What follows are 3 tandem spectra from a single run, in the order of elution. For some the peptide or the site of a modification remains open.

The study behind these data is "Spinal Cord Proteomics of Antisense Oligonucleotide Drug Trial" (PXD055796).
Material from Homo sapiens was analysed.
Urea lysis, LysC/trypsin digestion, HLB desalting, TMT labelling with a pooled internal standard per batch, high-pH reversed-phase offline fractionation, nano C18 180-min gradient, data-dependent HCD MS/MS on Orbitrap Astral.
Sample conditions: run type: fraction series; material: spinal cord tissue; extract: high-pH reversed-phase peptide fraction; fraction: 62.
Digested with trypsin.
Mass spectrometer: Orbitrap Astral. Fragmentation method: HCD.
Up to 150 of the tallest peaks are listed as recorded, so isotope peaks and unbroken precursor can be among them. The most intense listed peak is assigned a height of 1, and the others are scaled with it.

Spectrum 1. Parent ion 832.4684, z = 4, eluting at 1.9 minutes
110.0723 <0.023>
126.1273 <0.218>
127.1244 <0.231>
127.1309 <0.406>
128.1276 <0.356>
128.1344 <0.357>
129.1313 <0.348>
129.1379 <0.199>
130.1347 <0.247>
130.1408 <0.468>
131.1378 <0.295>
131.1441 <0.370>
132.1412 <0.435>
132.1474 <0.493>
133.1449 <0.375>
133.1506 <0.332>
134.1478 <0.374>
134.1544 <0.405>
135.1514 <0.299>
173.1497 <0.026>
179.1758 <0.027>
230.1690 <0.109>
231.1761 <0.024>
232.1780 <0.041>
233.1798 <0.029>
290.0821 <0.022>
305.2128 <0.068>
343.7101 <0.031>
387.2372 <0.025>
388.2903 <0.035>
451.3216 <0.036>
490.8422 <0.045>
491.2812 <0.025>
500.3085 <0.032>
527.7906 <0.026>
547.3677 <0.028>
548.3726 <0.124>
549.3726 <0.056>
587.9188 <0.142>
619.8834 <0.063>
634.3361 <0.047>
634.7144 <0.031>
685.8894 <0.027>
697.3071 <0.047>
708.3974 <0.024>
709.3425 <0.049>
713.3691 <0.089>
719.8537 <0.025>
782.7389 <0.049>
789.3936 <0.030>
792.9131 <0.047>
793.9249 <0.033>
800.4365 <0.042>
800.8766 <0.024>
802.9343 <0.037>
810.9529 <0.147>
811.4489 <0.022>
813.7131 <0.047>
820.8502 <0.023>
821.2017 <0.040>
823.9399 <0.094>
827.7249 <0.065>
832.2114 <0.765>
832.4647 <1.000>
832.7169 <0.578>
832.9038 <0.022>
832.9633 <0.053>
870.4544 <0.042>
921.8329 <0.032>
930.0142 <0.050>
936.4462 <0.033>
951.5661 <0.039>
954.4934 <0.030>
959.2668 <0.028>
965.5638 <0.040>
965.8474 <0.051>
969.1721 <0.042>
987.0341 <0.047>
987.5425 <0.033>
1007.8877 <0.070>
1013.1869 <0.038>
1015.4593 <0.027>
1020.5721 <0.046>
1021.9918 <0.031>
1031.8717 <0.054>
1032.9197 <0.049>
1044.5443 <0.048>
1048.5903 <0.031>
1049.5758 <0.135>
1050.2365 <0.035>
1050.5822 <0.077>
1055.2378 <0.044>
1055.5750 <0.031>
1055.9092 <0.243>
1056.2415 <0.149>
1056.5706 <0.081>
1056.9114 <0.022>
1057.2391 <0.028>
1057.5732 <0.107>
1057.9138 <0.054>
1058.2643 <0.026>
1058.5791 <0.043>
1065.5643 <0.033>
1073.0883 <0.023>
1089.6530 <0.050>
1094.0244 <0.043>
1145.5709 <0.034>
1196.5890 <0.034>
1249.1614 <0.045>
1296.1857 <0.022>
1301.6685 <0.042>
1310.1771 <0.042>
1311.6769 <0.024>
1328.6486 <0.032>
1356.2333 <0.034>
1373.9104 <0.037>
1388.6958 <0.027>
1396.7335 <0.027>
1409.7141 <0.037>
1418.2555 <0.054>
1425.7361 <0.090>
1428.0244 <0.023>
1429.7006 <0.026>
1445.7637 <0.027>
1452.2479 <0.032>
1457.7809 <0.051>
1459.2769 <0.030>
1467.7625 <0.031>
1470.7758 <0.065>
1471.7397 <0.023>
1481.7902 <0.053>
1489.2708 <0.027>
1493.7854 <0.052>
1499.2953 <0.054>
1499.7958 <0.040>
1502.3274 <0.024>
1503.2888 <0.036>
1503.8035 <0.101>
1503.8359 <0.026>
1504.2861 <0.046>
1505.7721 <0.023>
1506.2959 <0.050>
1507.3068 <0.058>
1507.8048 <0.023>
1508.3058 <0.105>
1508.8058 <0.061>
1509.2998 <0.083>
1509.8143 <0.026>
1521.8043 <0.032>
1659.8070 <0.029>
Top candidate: [TMTpro]-GEK[TMTpro]EEEDK[TMTpro]DDEEK[TMTpro]PK[TMTpro] at M+1 (leaning, 80%); alternatively anything else (doubtful, 20%)
Identified fragments: 126.1273 = reporter ion | 127.1244 = reporter ion | 127.1309 = reporter ion | 128.1276 = reporter ion | 128.1344 = reporter ion | 129.1313 = reporter ion | 129.1379 = reporter ion | 130.1347 = reporter ion | 130.1408 = reporter ion | 131.1378 = reporter ion | 131.1441 = reporter ion | 132.1412 = reporter ion | 132.1474 = reporter ion | 133.1449 = reporter ion | 133.1506 = reporter ion | 134.1478 = reporter ion | 134.1544 = reporter ion | 135.1514 = reporter ion | 305.2128 = tag ion | 451.3216 = y1 | 490.8422 = y3++ | 491.2812 = b2 | 548.3726 = y2 | 549.3726 = y2 isotope | 619.8834 = y5++ | 713.3691 = b7++ | 782.7389 = b12+++ | 827.7249 = parent-H2O++++ | 832.2114 = parent++++ | 832.4647 = parent++++ isotope | 832.7169 = parent++++ 2nd isotope | 832.9633 = parent++++ 3rd isotope | 987.0341 = b9++ | 987.5425 = b9++ isotope | 1044.5443 = b10++ | 1073.0883 = y10++ | 1425.7361 = b7

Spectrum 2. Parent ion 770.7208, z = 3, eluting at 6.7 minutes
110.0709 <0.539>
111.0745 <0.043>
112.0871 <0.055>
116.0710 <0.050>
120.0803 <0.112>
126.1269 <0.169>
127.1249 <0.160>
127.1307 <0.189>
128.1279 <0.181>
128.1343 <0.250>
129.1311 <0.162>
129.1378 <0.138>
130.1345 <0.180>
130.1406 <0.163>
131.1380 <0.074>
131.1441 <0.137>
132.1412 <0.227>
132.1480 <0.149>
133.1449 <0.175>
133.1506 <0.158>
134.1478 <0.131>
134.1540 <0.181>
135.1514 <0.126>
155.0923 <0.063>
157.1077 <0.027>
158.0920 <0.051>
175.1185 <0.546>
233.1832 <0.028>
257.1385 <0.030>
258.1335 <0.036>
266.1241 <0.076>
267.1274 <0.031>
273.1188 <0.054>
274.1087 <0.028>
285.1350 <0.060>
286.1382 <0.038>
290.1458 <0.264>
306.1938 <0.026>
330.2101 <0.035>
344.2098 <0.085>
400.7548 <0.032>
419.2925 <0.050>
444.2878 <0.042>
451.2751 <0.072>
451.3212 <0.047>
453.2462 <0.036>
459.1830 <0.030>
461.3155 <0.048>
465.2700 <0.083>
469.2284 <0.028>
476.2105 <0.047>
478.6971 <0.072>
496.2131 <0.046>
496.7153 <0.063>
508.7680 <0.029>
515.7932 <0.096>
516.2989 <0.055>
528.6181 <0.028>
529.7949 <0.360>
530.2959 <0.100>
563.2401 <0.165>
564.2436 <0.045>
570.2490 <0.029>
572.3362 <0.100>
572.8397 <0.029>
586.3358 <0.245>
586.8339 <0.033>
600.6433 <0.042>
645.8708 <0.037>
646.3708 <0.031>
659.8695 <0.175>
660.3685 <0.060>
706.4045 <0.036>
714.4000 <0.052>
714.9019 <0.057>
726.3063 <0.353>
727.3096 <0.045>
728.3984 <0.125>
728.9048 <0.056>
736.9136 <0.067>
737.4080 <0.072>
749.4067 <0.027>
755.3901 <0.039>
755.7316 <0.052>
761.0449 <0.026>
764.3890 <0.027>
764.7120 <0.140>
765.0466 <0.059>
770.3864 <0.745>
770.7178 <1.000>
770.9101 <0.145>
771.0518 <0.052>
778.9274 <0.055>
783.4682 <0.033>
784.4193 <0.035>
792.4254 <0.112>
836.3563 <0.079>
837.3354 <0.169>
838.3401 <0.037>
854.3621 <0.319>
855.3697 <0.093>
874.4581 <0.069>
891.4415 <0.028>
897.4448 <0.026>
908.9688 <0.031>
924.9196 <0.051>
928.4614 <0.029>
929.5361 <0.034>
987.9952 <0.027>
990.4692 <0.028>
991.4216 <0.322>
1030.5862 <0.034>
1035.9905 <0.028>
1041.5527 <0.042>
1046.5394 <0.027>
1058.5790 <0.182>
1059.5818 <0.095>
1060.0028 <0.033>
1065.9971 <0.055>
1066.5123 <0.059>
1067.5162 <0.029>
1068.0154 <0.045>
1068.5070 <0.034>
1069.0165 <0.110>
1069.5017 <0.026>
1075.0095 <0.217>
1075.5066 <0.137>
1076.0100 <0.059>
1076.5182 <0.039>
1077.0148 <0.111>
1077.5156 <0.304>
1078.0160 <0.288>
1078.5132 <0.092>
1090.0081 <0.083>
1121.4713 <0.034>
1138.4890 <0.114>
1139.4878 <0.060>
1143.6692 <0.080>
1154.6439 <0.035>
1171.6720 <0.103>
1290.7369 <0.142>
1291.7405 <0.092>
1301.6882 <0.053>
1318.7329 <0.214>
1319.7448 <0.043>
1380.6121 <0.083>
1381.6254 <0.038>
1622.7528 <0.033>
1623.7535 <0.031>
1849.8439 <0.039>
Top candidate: [TMTpro]-RPELEEIFHQYSGEDR at M+1 (confident, 99%)
Monoisotopic mass: 2308.1409 Da | Cleavages seen: 13 of 15 | Protein: 1-phosphatidylinositol 4,5-bisphosphate phosphodiesterase delta-3 (PLCD3, Q8N3E9)
Identified fragments: 110.0709 = imm H | 111.0745 = imm H isotope | 112.0871 = imm R-NH3 | 120.0803 = imm F | 126.1269 = reporter ion | 127.1249 = reporter ion | 127.1307 = reporter ion | 128.1279 = reporter ion | 128.1343 = reporter ion | 129.1311 = reporter ion | 129.1378 = reporter ion | 130.1345 = reporter ion | 130.1406 = reporter ion | 131.1380 = reporter ion | 131.1441 = reporter ion | 132.1412 = reporter ion | 132.1480 = reporter ion | 133.1449 = reporter ion | 133.1506 = reporter ion | 134.1478 = reporter ion | 134.1540 = reporter ion | 135.1514 = reporter ion | 157.1077 = y1-H2O | 158.0920 = y1-NH3 | 175.1185 = y1 | 257.1385 = internal-FH-CO | 266.1241 = internal-HQ | 267.1274 = internal-HQ isotope | 273.1188 = y2-NH3 | 285.1350 = internal-FH | 290.1458 = y2 | 344.2098 = b3++ | 400.7548 = b4++ | 459.1830 = y4-NH3 | 461.3155 = b1 | 465.2700 = b5++ | 469.2284 = internal-PELE | 476.2105 = y4 | 496.2131 = y8++ | 496.7153 = y8++ isotope | 529.7949 = b6++ | 530.2959 = b6++ isotope | 563.2401 = y5 | 564.2436 = y5 isotope | 586.3358 = b7++ | 586.8339 = b7++ isotope | 659.8695 = b8++ | 660.3685 = b8++ isotope | 726.3063 = y6 | 727.3096 = y6 isotope | 728.3984 = b9++ | 728.9048 = b9++ isotope | 764.3890 = parent-H2O+++ | 764.7120 = parent-NH3+++ | 765.0466 = parent-NH3+++ isotope | 770.3864 = parent+++ | 770.7178 = parent+++ isotope | 771.0518 = parent+++ 2nd isotope | 783.4682 = b4-NH3 | 792.4254 = b10++ | 836.3563 = y7-H2O | 837.3354 = y7-NH3 | 838.3401 = y7-NH3 isotope | 854.3621 = y7 | 855.3697 = y7 isotope | 908.9688 = b12-NH3++ | 924.9196 = y15++ | 929.5361 = b5 | 991.4216 = y8 | 1030.5862 = a6 | 1041.5527 = b6-NH3 | 1058.5790 = b6 | 1059.5818 = b6 isotope | 1068.0154 = b15++ | 1121.4713 = y9-NH3 | 1138.4890 = y9 | 1139.4878 = y9 isotope | 1143.6692 = a7 | 1154.6439 = b7-NH3 | 1171.6720 = b7 | 1290.7369 = a8 | 1291.7405 = a8 isotope | 1301.6882 = b8-NH3 | 1318.7329 = b8 | 1319.7448 = b8 isotope | 1380.6121 = y11 | 1381.6254 = y11 isotope | 1622.7528 = y13 | 1623.7535 = y13 isotope

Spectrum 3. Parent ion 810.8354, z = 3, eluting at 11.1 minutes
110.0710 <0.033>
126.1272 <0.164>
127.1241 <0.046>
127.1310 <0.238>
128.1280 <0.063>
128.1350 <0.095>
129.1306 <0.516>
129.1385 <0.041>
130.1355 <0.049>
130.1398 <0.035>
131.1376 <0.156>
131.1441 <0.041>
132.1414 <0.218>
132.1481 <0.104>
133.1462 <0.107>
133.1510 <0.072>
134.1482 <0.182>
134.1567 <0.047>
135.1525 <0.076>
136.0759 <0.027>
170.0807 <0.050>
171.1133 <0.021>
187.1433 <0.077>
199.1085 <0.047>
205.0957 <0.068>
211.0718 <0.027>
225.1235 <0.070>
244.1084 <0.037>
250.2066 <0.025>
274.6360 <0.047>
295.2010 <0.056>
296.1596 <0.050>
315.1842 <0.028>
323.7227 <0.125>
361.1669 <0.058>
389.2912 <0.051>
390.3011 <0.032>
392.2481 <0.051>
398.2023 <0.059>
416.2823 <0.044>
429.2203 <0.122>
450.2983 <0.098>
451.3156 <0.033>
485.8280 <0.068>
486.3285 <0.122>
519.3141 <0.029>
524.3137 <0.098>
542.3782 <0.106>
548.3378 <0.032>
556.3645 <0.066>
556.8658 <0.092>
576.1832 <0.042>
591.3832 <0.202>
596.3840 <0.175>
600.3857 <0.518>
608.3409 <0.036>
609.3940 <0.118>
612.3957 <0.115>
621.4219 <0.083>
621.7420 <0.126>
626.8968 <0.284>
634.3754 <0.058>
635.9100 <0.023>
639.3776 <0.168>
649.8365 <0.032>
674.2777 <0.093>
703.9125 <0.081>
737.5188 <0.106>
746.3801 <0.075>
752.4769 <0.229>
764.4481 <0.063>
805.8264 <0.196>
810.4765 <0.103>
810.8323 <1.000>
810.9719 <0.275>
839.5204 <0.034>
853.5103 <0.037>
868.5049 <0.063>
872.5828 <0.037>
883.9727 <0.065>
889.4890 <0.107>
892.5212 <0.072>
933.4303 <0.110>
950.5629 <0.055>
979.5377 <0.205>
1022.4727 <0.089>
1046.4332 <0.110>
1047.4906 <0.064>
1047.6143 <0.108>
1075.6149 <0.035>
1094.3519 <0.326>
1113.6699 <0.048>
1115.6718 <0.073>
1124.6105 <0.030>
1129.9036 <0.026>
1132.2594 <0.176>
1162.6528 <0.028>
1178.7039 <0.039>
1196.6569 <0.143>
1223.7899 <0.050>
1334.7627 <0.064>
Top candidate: [TMTpro]-K[TMTpro]YVISAIPPTLGMK[TMTpro] (confident, 99%)
Monoisotopic mass: 2429.4902 Da | Mass error: -2.4 ppm | Cleavages seen: 10 of 13 | Protein: Amine oxidase [flavin-containing] B (MAOB, P27338)
Identified fragments: 126.1272 = reporter ion | 127.1241 = reporter ion | 127.1310 = reporter ion | 128.1280 = reporter ion | 128.1350 = reporter ion | 129.1306 = reporter ion | 129.1385 = reporter ion | 130.1355 = reporter ion | 130.1398 = reporter ion | 131.1376 = reporter ion | 131.1441 = reporter ion | 132.1414 = reporter ion | 132.1481 = reporter ion | 133.1462 = reporter ion | 133.1510 = reporter ion | 134.1482 = reporter ion | 134.1567 = reporter ion | 135.1525 = reporter ion | 136.0759 = imm Y | 296.1596 = internal-PPT | 451.3156 = y1 | 524.3137 = y7++ | 556.8658 = b4++ | 591.3832 = b5-H2O++ | 600.3857 = b5++ | 626.8968 = b6-H2O++ | 635.9100 = b6++ | 639.3776 = y3 | 737.5188 = b1 | 752.4769 = y4 | 810.8323 = parent+++ | 853.5103 = y5 | 872.5828 = a2 | 950.5629 = y6 | 1047.6143 = y7